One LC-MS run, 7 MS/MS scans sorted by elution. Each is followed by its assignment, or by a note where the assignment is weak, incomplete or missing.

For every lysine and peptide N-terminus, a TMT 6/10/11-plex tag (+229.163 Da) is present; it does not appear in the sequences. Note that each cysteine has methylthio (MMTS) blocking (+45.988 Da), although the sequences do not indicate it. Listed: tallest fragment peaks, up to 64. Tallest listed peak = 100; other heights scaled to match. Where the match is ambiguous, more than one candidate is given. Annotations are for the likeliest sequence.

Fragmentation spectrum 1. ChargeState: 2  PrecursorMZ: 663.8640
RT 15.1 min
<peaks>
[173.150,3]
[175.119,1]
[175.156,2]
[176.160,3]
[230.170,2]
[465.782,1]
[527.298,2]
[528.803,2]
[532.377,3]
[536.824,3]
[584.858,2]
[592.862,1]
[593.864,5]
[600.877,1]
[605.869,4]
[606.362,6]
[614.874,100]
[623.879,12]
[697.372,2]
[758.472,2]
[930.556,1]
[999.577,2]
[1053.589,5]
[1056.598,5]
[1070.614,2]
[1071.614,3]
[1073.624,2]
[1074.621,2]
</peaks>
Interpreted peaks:
175.12: y1+
230.17: intact tag
465.78: y6++
532.38: y2+
614.87: precursor-H3PO4++
697.37: b5-H3PO4+
758.47: y4+
930.56: y6+
First choice: S[+79.9663]TAPEKR (confidence 99%)
Modified residues: phosphorylation on S1
Chemical formula: C48[13C]8H98N13[15N]2O19P
Theoretical neutral mass: 1325.7110 Da
Precursor error: +1.8 ppm
Explained intensity: 62%
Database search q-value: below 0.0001
Taxon: Mus musculus

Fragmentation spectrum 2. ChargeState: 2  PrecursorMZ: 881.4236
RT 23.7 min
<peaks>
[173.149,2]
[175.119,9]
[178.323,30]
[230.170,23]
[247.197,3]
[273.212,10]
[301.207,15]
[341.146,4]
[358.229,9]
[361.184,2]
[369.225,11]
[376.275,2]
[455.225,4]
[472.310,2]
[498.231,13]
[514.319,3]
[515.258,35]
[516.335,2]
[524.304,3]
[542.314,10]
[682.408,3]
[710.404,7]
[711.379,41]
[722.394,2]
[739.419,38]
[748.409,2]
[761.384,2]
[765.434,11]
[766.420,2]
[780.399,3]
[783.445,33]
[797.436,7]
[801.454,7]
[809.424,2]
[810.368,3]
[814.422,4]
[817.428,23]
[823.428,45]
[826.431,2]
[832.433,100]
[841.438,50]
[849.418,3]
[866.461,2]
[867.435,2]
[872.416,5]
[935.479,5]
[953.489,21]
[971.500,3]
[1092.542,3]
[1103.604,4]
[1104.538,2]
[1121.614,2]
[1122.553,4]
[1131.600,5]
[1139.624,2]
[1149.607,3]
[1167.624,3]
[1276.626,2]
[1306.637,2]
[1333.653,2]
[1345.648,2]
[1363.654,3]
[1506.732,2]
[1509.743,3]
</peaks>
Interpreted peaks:
175.12: y1+
230.17: intact tag
273.21: a1+
301.21: b1+
341.15: int. PGGE
358.23: b2+
361.18: y3+
498.23: y5-NH3+
514.32: a4+
515.26: y5+
524.30: b4-H2O+
542.31: b4+
682.41: a6+
710.40: b6+
711.38: y7+
780.40: y8-H3PO4+
797.44: b7+
832.43: precursor-H3PO4++
866.46: b8-H2O+
867.44: y9-H3PO4+
872.42: precursor-H2O++
953.49: b9-H3PO4+
1122.55: y12-H3PO4+
1149.61: b11-H3PO4+
1306.64: y14-H3PO4+
1363.65: y15-H3PO4+
First choice: AGPSPASSS[+79.9663]PVPGGER (confidence 90%); alternatively AGPSPASS[+79.9663]SPVPGGER (confidence 10%)
Modified residues: phosphorylation on S9
Chemical formula: C68[13C]4H118N20[15N]O28P
Theoretical neutral mass: 1760.8297 Da
Precursor error: +1.7 ppm
Explained intensity: 51%
Taxon: Mus musculus

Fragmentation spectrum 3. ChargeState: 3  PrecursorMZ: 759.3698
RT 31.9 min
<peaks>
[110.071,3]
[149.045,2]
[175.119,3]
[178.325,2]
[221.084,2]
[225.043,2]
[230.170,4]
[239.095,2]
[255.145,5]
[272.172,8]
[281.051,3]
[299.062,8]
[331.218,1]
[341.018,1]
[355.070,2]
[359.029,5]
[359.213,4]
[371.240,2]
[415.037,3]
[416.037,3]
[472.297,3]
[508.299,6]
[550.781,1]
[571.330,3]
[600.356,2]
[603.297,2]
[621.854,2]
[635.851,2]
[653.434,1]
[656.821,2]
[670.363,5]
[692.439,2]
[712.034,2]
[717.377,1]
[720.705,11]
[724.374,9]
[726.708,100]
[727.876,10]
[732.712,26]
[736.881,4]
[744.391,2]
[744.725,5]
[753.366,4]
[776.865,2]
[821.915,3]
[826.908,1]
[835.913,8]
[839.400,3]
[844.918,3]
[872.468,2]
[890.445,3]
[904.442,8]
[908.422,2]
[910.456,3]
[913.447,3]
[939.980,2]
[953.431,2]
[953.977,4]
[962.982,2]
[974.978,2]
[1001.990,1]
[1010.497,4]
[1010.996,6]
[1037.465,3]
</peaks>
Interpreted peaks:
110.07: immonium H
175.12: y1+
230.17: intact tag
255.15: y2-NH3+
272.17: y2+
331.22: a1+
359.21: b1+
371.24: y3+
472.30: b2+
508.30: y4+
571.33: b8++
600.36: b3+
635.85: b9++
670.36: b10-H3PO4++
724.37: y6+
726.71: precursor-H3PO4+++
727.88: b11-H3PO4++
753.37: precursor-H2O+++
776.87: b11++
835.91: b13-H3PO4++
839.40: y7+
872.47: b6+
904.44: b14-H3PO4++
908.42: y8-H3PO4+
910.46: y16-H3PO4++
953.43: b14++
953.98: b15-H3PO4++
1037.47: y9-H3PO4+
First choice: EIQNGTLRES[+79.9663]DSEHVPR (confidence 99%)
Modified residues: phosphorylation on S10
Chemical formula: C88[13C]4H152N28[15N]O36P
Theoretical neutral mass: 2275.0797 Da
Precursor error: +3.5 ppm
Explained intensity: 62%
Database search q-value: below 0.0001
Taxon: Mus musculus

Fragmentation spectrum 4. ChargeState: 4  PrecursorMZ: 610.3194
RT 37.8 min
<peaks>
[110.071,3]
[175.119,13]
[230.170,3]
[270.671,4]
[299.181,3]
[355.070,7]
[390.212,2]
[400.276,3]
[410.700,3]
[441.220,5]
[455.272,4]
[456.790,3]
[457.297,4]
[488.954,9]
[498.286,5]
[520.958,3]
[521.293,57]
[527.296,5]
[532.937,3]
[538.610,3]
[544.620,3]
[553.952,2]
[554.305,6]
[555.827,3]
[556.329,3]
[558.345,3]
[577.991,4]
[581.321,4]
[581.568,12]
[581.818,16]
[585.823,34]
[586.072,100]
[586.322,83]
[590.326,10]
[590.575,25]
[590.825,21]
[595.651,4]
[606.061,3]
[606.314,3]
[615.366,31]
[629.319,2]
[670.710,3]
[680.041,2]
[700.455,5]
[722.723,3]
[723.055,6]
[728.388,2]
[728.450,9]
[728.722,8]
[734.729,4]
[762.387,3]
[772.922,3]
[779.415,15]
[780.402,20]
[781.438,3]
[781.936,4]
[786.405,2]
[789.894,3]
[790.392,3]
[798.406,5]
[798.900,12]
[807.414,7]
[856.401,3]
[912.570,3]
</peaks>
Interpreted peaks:
110.07: immonium H
175.12: y1+
230.17: intact tag
390.21: y6++
400.28: b2+
441.22: y3+
455.27: b11+++
457.30: b3+
498.29: b12+++
553.95: b13+++
554.31: y4+
555.83: b9++
556.33: b9++ 13C
558.35: b4+
585.82: precursor-H3PO4++++
606.06: precursor-NH3++++
606.31: precursor-NH3++++ 13C
615.37: b5+
700.46: a6+
728.45: b6+
762.39: y6-NH3+
779.42: y6+
781.44: b13-H3PO4++
781.94: b13-H3PO4++ 13C
First choice: GLGTGLPERPRES[+79.9663]PQLHER (confidence 99%)
Modified residues: phosphorylation on S13
Chemical formula: C98[13C]4H170N32[15N]O34P
Theoretical neutral mass: 2437.2430 Da
Precursor error: +2.2 ppm
Explained intensity: 27%
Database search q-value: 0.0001
Taxon: Mus musculus

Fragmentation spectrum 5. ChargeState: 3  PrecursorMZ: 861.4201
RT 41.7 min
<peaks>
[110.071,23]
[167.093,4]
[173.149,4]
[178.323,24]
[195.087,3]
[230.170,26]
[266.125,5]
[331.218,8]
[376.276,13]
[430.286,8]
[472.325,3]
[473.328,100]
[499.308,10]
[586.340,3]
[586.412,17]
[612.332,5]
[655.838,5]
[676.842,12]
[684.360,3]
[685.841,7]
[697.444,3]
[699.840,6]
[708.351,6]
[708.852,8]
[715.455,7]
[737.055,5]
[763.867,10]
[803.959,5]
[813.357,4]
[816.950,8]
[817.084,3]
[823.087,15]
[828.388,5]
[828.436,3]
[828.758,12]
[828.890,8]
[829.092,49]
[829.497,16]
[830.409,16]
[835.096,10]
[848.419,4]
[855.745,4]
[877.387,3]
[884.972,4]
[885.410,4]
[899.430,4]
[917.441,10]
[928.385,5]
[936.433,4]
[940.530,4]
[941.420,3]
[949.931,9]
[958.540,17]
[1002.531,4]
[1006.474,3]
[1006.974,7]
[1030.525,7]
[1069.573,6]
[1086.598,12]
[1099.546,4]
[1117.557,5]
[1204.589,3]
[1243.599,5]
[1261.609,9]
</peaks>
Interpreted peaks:
110.07: immonium H
167.09: int. GH-CO
195.09: int. GH
230.17: intact tag
266.13: int. HQ
331.22: b1+
376.28: y1+
430.29: b2+
473.33: y2+
499.31: b3-H3PO4+
586.34: b4-H3PO4+
586.41: y3+
612.33: y8++
684.36: y10++
697.44: y4-H2O+
699.84: b12-H3PO4++
715.46: y4+
763.87: b13-H3PO4++
813.36: b5+
828.39: b14-H3PO4++
828.76: precursor-H3PO4+++
828.89: b14-H3PO4++ 13C
829.50: y5+
830.41: b6-H3PO4+
855.75: precursor-NH3+++
885.41: b15-H3PO4++
917.44: b7-H3PO4+
928.39: b6+
940.53: y6-H2O+
949.93: b16-H3PO4++
958.54: y6+
1006.47: b17-H3PO4++
1006.97: b17-H3PO4++ 13C
1030.53: b8-H3PO4+
1069.57: y7-NH3+
1086.60: y7+
1117.56: b9-H3PO4+
1204.59: b10-H3PO4+
1261.61: b11-H3PO4+
First choice: TVS[+79.9663]SEDSLSSGHQENELPK (confidence 85%); alternatively TVSS[+79.9663]EDSLSSGHQENELPK (confidence 15%)
Modified residues: phosphorylation on S3
Chemical formula: C99[13C]8H175N26[15N]2O43P
Theoretical neutral mass: 2581.2315 Da
Precursor error: +2.7 ppm
Explained intensity: 68%
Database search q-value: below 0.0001
Taxon: Mus musculus

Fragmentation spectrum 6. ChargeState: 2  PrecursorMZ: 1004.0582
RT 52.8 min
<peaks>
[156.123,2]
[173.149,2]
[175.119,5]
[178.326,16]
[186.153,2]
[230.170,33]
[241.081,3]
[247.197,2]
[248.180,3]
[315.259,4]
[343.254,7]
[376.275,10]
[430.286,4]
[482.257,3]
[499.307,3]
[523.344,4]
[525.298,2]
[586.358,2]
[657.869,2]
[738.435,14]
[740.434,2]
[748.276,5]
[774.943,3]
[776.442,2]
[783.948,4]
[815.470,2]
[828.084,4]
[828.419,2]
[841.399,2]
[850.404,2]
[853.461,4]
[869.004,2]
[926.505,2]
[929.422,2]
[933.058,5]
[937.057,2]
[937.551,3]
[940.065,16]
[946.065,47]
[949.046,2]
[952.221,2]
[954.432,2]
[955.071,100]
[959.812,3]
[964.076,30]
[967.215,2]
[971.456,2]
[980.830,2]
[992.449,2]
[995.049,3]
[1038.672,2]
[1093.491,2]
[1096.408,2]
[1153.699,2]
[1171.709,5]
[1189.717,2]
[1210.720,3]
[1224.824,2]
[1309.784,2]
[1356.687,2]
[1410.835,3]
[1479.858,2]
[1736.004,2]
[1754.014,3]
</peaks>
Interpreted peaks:
230.17: intact tag
315.26: a1+
343.25: b1+
376.28: y1+
430.29: b2+
499.31: b3-H3PO4+
523.34: y2+
586.36: b7-H3PO4++
738.44: y4+
740.43: y9-H3PO4++
783.95: y10-H3PO4++
853.46: y5+
955.07: precursor-H3PO4++
995.05: precursor-H2O++
1171.71: b7-H3PO4+
1210.72: y6+
1309.78: y7+
1410.84: y8+
1479.86: y9-H3PO4+
First choice: LSS[+79.9663]TVKDTNFK (confidence 95%)
Modified residues: phosphorylation on S3
Chemical formula: C78[13C]12H151N17[15N]3O28P
Theoretical neutral mass: 2006.1058 Da
Precursor error: -2.0 ppm
Explained intensity: 50%
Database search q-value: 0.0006
Taxon: Mus musculus

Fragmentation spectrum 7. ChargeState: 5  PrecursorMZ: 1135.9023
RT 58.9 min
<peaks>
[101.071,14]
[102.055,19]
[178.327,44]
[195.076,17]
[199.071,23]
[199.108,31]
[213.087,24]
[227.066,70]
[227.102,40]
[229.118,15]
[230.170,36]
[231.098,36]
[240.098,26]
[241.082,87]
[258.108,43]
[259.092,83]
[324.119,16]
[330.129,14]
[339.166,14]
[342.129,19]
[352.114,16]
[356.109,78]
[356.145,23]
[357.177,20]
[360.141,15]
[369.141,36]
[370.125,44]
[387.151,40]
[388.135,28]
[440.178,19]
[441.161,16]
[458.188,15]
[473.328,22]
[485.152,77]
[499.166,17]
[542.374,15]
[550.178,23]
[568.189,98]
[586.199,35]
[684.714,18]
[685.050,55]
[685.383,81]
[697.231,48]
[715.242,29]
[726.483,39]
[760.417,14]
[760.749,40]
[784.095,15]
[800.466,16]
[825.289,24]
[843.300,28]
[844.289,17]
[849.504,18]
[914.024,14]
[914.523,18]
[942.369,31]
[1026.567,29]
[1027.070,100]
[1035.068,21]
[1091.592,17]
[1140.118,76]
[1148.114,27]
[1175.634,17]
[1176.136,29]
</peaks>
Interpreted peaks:
101.07: immonium Q
102.06: immonium E
230.17: intact tag
473.33: y2+
542.37: y5++
726.48: y4+
849.50: y10++
914.02: y11++
914.52: y11++ 13C
First choice: M[+15.9949]S[+79.9663]DEETEQVEEQY[+79.9663]EEEEEAQEEEVQEEEEVQEEEKPRPK (confidence 30%); alternatively M[+15.9949]S[+79.9663]DEET[+79.9663]EQVEEQYEEEEEAQEEEVQEEEEVQEEEKPRPK (confidence 25%); alternatively M[+15.9949]SDEET[+79.9663]EQVEEQY[+79.9663]EEEEEAQEEEVQEEEEVQEEEKPRPK (confidence 5%); alternatively none of these (confidence 40%)

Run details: Species: Mus musculus. Recorded for this sample: strain: C57BL/6J; material: quadriceps muscle; extract: TiO2 phosphopeptide enrichment (acetyl-lysine flow-through); sex: male; mixed groups: young, aged, aged + Corylin, pooled reference. enzyme=trypsin. The experiment used Orbitrap Fusion Lumos as its mass spectrometer.